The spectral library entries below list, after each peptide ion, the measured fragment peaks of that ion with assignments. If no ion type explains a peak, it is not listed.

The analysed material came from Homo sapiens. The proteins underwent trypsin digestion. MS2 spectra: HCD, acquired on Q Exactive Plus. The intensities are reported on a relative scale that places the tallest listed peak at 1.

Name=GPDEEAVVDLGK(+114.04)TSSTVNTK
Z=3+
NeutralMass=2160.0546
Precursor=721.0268
m/e	Height	annotation
155.082	0.297	b2+
173.092	0.156	y3-NH3++
270.109	0.558	b3+
342.131	0.169	int PDE
362.207	0.288	y3+
381.141	0.165	b4-H2O+
399.151	0.146	b4+
445.155	0.200	int DEEA
540.284	0.265	y9++
599.226	0.147	b6+
649.359	0.285	y6+
670.309	0.139	a7+
698.303	0.290	b7+
736.391	0.642	y7+
837.432	1.000	y8+
1079.561	0.138	y9+
1136.593	0.512	y10+
1249.655	0.137	y11+
1364.702	0.217	y12+
1463.766	0.148	y13+
Estimated probability: 99%

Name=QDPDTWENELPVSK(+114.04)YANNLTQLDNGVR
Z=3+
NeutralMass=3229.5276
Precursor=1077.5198
m/e	Height	annotation
226.082	0.193	b2-H2O+
227.066	0.169	b2-NH3+
244.093	0.596	b2+
296.125	0.207	int PDT-H2O
314.136	0.343	int PDT
331.210	0.197	y3+
445.252	0.730	y4+
500.214	0.143	int PDTW
508.289	0.125	y9++
526.299	0.228	int PVSK(+114.04)
540.194	0.369	b5-NH3+
560.282	0.373	y5+
629.260	0.183	int PDTWE
673.366	0.529	y6+
689.358	0.268	int PVSK(+114.04)Y
726.277	0.193	b6-NH3+
743.306	0.188	b6+
760.399	0.248	int PVSK(+114.04)YA
801.425	0.575	y7+
854.324	0.134	b7-H2O+
855.322	0.152	b7-NH3+
860.438	0.133	y14++
872.348	0.306	b7+
902.469	1.000	y8+
903.956	0.125	y15++
904.462	0.249	y15++ iso1
985.448	0.279	b16-H2O++
993.516	0.304	y17-NH3++
1002.019	0.801	y17++
1015.553	0.477	y9+
1058.552	0.170	y18++
1097.418	0.195	b9-H2O+
1098.407	0.306	b9-NH3+
1129.601	0.520	y10+
1210.516	0.254	b10-H2O+
1211.502	0.235	b10-NH3+
1226.616	0.252	y11-NH3+
1228.509	0.145	b10+
1243.639	0.716	y11+
1314.677	0.691	y12+
1477.738	0.576	y13+
1719.894	0.176	y14+
1806.905	0.165	y15+
1807.922	0.203	y15+ iso1
2003.042	0.410	y17+
Estimated probability: 99%

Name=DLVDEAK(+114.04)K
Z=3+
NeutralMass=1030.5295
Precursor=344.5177
m/e	Height	annotation
129.103	0.083	y1-H2O+
130.087	0.033	y1-NH3+
147.113	0.068	y1+
201.123	1.000	a2+
229.118	0.104	b2+
389.250	0.098	y2+
460.288	0.121	y3+
571.322	0.050	y4-H2O+
589.331	0.095	y4+
704.356	0.232	y5+
Estimated probability: 99%

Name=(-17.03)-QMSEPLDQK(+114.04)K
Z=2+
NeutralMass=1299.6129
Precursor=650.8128
m/e	Height	annotation
147.113	0.107	y1+
183.150	0.129	int PL-CO
189.087	0.079	int SE-CO
199.071	0.268	int SE-H2O
211.145	0.037	int PL
215.085	0.039	a2+
217.082	0.321	int SE
243.080	0.085	b2+
302.118	0.039	a3+
312.102	0.093	b3-H2O+
314.135	0.044	int SEP
326.173	0.059	int PLD
330.112	0.215	b3+
389.252	0.113	y2+
421.741	0.625	y6++
441.146	0.145	b4-H2O+
454.228	0.038	int PLDQ
459.153	0.043	b4+
500.285	0.105	y3-NH3+
517.315	0.071	y3+
632.340	0.348	y4+
696.371	0.092	int PLDQK(+114.04)
745.425	0.125	y5+
824.468	0.042	y6-H2O+
825.453	0.046	y6-NH3+
842.474	1.000	y6+
953.510	0.033	y7-H2O+
Estimated probability: 98%

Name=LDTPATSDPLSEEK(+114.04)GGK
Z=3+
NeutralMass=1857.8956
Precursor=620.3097
m/e	Height	annotation
169.097	0.256	int PA
183.148	0.130	int PL-CO
189.088	0.102	int TS
201.124	0.347	a2+
204.135	0.078	y2+
211.145	0.080	int PL
217.081	0.163	int DT
229.118	0.746	b2+
252.136	0.090	int TPA-H2O
261.156	0.219	y3+
270.145	0.216	int TPA
330.167	0.148	b3+
472.203	0.498	int PATSD
503.294	0.258	y4+
520.778	0.070	y9-H2O++
529.779	0.235	y9++
632.334	0.241	y5+
756.380	0.108	y14-H2O++
761.379	0.293	y6+
765.371	0.389	y14++
783.353	0.213	b8-H2O+
801.372	0.079	b8+
815.910	0.072	y15++
830.412	0.092	y7-H2O+
848.412	1.000	y7+
880.417	0.072	b9-H2O+
961.497	0.135	y8+
1058.548	0.735	y9+
1260.600	0.144	y11+
1361.659	0.116	y12+
Estimated probability: 99%